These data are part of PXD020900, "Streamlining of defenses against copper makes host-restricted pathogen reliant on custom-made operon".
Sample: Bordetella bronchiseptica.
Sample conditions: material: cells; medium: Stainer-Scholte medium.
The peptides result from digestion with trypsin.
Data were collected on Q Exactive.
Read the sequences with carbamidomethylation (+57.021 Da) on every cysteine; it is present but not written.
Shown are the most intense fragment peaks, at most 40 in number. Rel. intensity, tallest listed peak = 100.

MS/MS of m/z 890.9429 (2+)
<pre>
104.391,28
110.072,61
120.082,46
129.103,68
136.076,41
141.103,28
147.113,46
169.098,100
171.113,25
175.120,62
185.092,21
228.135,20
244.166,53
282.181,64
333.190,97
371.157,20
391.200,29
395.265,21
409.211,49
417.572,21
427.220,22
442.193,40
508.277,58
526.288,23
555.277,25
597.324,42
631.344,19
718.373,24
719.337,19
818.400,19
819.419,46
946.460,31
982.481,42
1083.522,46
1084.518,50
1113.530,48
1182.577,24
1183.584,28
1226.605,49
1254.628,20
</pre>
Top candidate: ASDPAILMYTSGTTGAPK
Posterior probability: 99%
PTMs: none
Formula: C77H125N19O27S
Calculated monoisotopic mass: 1779.8713 Da
From protein: AMP-binding enzyme (L490_3468, A0ABR4RIF1)
Protein's organism: Bordetella bronchiseptica
Neutral mass: 1779.871 Da
Residues whose order the peaks leave open: A1-P4, G12-A16
Peak annotations: 129.103 y1-H2O; 136.076 Y immonium; 147.113 y1; 244.166 y2; 282.181 int PAI; 371.157 b4; 395.265 int PAIL; 442.193 b5; 555.277 b6; 631.344 y7; 718.373 y8; 819.419 y9; 982.481 y10; 1113.530 y11; 1226.605 y12